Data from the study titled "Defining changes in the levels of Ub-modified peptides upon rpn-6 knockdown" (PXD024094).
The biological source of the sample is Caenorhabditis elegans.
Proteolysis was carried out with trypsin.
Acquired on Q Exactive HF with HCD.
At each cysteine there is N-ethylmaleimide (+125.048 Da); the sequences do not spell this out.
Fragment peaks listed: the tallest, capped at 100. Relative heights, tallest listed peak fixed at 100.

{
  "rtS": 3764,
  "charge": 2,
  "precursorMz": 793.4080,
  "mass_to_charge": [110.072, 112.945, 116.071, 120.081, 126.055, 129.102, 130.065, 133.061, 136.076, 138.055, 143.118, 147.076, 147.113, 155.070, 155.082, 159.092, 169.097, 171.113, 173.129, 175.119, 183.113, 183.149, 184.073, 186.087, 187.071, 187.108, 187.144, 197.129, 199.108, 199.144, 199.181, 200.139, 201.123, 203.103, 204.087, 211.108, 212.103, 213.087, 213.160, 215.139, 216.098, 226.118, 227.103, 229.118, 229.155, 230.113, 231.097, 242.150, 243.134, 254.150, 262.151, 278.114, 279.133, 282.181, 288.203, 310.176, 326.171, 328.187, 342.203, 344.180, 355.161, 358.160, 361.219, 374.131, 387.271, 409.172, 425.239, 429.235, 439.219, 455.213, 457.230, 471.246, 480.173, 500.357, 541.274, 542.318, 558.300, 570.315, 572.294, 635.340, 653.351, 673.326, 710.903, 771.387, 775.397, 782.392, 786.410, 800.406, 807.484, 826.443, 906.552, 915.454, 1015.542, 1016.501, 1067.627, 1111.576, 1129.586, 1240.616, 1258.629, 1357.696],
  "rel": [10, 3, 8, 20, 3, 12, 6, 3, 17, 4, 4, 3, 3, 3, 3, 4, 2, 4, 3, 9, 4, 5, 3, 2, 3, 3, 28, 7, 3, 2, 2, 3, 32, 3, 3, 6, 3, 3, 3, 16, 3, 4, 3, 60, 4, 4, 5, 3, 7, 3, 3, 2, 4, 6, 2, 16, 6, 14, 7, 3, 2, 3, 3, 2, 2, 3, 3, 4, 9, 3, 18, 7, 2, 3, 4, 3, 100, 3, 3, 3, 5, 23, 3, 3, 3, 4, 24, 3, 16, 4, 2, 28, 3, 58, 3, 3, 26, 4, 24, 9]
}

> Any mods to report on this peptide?
No modifications to list.

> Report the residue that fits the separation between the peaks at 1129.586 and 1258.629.
The gap comes to 129.043. The residue that fits is glutamate (E), residue mass 129.043.

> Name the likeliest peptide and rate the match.
EVVELTELDPQASR
Assignment confidence: near certain, 99%

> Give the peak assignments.
y5 (558.300) | b2 (229.118) | y9 (1016.501) | a2 (201.123) | int LT-CO (187.144) | y8 (915.454) | y10 (1129.586) | y7 (786.410) | y11 (1258.629) | y6 (673.326) | b4 (457.230) | b3-H2O (310.176) | int LT (215.139) | b3 (328.187) | y12 (1357.696) | b4-H2O (439.219) | y1 (175.119) | int VEL (342.203) | int LT-H2O (197.129) | int EL (243.134) | b2-H2O (211.108) | int LDP (326.171) | int TE (231.097) | b6-H2O (653.351) | y11-H2O (1240.616) | y5-NH3 (541.274) | b7-H2O (782.392) | a4 (429.235) | int PQ (226.118) | b5 (570.315) | int ELD (358.160) | int ELT (344.180) | int DP (213.087) | y2 (262.151) | int TE-CO (203.103) | y10-H2O (1111.576) | a5 (542.318) | int ELDP (455.213) | b7 (800.406) | int VV (199.144)

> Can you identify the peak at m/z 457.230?
At m/z 457.230 the ion is b4, which denotes the first 4 residues (EVVE), charge 1+.